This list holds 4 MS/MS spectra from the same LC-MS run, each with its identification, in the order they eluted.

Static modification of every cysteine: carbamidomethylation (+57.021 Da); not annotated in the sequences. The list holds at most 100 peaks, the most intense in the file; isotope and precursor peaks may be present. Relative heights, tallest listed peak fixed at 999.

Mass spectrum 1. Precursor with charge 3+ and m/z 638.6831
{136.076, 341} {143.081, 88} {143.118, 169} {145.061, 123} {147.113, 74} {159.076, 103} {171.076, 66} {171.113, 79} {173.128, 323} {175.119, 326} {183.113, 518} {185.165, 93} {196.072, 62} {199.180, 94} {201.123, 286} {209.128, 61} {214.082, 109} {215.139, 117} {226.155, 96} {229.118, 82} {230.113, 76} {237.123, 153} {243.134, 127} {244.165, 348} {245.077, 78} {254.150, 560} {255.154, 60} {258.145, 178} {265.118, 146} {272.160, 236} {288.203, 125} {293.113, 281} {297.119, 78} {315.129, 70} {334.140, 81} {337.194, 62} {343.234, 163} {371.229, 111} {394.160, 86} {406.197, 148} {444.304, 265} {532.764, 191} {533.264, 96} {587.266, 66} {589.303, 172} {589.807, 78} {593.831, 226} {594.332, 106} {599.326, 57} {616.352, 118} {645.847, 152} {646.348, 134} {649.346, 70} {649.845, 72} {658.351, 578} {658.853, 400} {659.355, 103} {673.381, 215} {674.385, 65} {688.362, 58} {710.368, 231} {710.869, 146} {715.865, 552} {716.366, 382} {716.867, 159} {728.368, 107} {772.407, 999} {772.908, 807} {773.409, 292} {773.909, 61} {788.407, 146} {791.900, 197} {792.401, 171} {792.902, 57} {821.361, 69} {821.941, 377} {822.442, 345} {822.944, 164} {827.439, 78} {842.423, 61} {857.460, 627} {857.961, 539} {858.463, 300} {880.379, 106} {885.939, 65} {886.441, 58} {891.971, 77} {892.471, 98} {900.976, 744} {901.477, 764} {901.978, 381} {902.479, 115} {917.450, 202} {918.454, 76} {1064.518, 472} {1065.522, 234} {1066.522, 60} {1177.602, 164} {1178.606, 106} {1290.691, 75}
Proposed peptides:
1. ISAVIDETQLVEGDLRR [99%]
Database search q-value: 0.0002
Ions assigned: 772.41: y13++ | 772.91: y13++ isotope | 901.48: y16++ isotope | 900.98: y16++ | 857.46: y15++ | 658.35: y11++ | 254.15: b3-H2O | 715.87: y12++ | 857.96: y15++ isotope | 183.11: b2-H2O | 658.85: y11++ isotope | 716.37: y12++ isotope | 901.98: y16++ 2nd isotope | 821.94: y14++ | 244.17: a3 | 822.44: y14++ isotope | 175.12: y1 | 173.13: a2 | 858.46: y15++ 2nd isotope | 773.41: y13++ 2nd isotope | 201.12: b2 | 444.30: y3 | 272.16: b3 | 710.37: b7-H2O | 593.83: y10++ | 258.15: int SAV | 143.12: int AV-CO | 822.94: y14++ 2nd isotope | 343.23: a4 | 716.87: y12++ 2nd isotope | 616.35: y5 | 902.48: y16++ 3rd isotope | 371.23: b4 | 728.37: y6-NH3 | 594.33: y10++ isotope | 659.36: y11++ 2nd isotope | 159.08: int SA | 892.47: y16-H2O++ isotope | 229.12: int ID | 171.11: int AV | 827.44: y7-NH3 | 245.08: int DE | 891.97: y16-H2O++ | 230.11: int TQ | 649.85: y11-H2O++ isotope | 649.35: y11-H2O++ | 773.91: y13++ 3rd isotope | 255.15: b3-H2O isotope | 599.33: y5-NH3

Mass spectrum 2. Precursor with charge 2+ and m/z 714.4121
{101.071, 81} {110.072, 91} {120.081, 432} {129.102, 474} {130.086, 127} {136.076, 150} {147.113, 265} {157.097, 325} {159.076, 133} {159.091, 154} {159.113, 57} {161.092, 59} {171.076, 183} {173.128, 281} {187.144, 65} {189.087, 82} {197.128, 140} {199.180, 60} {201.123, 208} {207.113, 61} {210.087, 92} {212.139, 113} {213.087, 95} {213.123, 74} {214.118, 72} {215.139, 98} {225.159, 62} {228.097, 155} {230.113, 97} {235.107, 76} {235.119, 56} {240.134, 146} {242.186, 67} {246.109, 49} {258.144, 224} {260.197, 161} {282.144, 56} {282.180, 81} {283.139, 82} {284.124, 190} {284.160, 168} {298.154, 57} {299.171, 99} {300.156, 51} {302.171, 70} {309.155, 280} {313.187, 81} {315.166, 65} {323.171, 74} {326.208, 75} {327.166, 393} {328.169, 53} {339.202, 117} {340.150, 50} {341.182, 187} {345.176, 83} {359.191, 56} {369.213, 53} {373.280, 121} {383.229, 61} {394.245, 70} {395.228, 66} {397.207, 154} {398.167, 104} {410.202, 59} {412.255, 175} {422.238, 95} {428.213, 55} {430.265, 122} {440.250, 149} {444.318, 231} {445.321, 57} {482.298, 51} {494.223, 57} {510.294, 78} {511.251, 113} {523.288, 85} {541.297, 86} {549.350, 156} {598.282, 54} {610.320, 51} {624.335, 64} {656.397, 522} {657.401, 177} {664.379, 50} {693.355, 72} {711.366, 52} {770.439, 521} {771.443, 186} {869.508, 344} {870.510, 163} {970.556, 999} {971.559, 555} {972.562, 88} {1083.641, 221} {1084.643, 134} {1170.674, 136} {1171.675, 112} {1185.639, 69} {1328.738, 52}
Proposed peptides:
1. VGTSITVNPDALLK [99%]
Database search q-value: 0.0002
Ions assigned: 970.56: y9 | 971.56: y9 isotope | 656.40: y6 | 770.44: y7 | 129.10: a2 | 327.17: b4-H2O | 869.51: y8 | 157.10: b2 | 173.13: int SI-CO | 147.11: y1 | 444.32: y4 | 258.14: b3 | 1083.64: y10 | 201.12: int SI | 284.12: int PDA | 771.44: y7 isotope | 171.08: int TS-H2O | 657.40: y6 isotope | 284.16: int TSI-H2O | 870.51: y8 isotope | 260.20: y2 | 228.10: int GTS-H2O | 397.21: int PDAL | 440.25: b5-H2O | 240.13: b3-H2O | 197.13: int IT-H2O | 1170.67: y11 | 1084.64: y10 isotope | 159.08: int GT | 130.09: y1-NH3 | 373.28: y3 | 1171.68: y11 isotope | 398.17: int NPDA | 215.14: int IT | 213.09: int PD | 972.56: y9 2nd isotope | 541.30: b6-H2O | 345.18: b4 | 189.09: int TS | 510.29: int PDALL | 214.12: int VN | 302.17: int TSI | 242.19: y2-H2O | 187.14: int IT-CO | 315.17: int TVN | 161.09: int TS-CO | 445.32: y4 isotope | 359.19: int GTSI | 328.17: b4-H2O isotope | 1328.74: y13 | 300.16: int DAL | 246.11: int GTS

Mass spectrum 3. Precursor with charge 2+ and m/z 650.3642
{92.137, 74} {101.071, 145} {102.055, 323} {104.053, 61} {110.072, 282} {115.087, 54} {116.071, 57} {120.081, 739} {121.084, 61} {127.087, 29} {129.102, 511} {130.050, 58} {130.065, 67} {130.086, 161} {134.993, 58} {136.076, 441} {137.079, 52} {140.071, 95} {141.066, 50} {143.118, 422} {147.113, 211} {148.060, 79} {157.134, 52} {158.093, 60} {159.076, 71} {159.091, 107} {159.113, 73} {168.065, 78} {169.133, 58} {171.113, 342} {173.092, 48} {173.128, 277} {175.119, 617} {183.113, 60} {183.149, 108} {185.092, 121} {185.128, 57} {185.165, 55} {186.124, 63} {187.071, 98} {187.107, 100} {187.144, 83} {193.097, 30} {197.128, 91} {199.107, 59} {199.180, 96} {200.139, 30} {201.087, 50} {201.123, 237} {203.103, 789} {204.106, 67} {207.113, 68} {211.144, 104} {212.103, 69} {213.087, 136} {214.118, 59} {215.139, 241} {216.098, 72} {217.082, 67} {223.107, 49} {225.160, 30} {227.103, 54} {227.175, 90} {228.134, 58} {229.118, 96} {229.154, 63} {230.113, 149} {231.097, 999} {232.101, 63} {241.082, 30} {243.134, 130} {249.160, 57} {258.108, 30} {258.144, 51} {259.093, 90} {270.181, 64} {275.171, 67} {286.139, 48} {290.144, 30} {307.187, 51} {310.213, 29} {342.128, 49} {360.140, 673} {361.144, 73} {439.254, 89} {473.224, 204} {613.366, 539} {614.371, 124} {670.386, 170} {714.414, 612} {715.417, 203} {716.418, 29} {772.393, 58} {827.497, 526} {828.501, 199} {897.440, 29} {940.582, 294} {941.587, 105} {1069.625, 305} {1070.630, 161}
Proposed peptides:
1. TEELITPILDR [99%]
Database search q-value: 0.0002
Ions assigned: 231.10: b2 | 203.10: a2 | 360.14: b3 | 175.12: y1 | 714.41: y6 | 613.37: y5 | 827.50: y7 | 171.11: int TP-CO | 102.06: imm. E | 1069.63: y9 | 940.58: y8 | 215.14: int IT | 201.12: int LD-CO | 473.22: b4 | 715.42: y6 isotope | 828.50: y7 isotope | 1070.63: y9 isotope | 213.09: b2-H2O | 243.13: int EL | 614.37: y5 isotope | 183.15: int PI-CO | 941.59: y8 isotope | 211.14: int PI | 229.12: int LD | 199.18: int LI-CO | 197.13: int IT-H2O | 227.18: int LI | 259.09: int EE | 439.25: int PILD | 187.14: int IT-CO | 361.14: b3 isotope | 204.11: a2 isotope | 232.10: b2 isotope | 158.09: y1-NH3 | 199.11: int TP | 307.19: y5++ | 342.13: b3-H2O | 241.08: int EE-H2O | 290.14: y2 | 716.42: y6 2nd isotope

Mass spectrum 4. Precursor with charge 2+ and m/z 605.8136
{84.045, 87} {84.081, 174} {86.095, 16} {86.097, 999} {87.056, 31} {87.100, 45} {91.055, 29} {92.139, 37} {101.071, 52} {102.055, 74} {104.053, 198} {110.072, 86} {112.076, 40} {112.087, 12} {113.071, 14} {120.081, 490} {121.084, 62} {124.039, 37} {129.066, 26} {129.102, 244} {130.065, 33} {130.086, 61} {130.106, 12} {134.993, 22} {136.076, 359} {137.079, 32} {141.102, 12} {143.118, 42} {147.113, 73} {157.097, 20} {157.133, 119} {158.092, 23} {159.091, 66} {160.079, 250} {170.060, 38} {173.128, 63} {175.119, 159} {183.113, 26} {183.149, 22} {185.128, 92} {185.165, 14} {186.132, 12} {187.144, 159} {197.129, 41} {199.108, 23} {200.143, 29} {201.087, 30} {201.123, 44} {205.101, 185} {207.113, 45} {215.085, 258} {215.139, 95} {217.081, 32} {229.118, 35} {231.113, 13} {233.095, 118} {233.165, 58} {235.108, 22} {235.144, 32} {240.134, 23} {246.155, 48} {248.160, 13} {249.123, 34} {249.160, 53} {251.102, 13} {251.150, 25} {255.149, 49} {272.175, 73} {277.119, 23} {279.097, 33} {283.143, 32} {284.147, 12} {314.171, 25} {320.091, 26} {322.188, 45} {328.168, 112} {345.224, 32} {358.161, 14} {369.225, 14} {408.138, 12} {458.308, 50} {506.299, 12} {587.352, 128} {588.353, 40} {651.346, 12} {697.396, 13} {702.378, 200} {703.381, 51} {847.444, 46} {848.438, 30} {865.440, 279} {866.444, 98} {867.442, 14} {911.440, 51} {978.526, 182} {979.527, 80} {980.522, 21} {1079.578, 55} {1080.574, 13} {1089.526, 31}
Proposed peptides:
1. MTLYDELVAR [99%]
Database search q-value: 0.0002
Ions assigned: 86.10: imm. L/I | 136.08: imm. Y | 865.44: y7 | 215.09: b2-H2O | 702.38: y6 | 104.05: imm. M | 205.10: a2 | 978.53: y8 | 187.14: int TL-CO | 175.12: y1 | 587.35: y5 | 233.10: b2 | 328.17: b3-H2O | 866.44: y7 isotope | 215.14: int TL | 84.05: imm. E-H2O | 979.53: y8 isotope | 102.06: imm. E | 1079.58: y9 | 703.38: y6 isotope | 458.31: y4 | 246.16: y2 | 87.10: imm. L/I isotope | 197.13: int TL-H2O | 588.35: y5 isotope | 279.10: int YD | 345.22: y3 | 137.08: imm. Y isotope | 158.09: y1-NH3 | 980.52: y8 2nd isotope | 358.16: int DEL | 867.44: y7 2nd isotope | 251.10: int YD-CO | 1080.57: y9 isotope | 112.09: imm. R-NH3 | 408.14: int YDE

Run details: Source organism: Roseburia intestinalis L1-82. Sample details: strain: L1-82; genome: PRJNA30005; medium: YCFA with 0.5% acetylated galactoglucomannan; time: mid-exponential phase. The peptides result from digestion with trypsin. How were the spectra acquired? On Q Exactive, using HCD.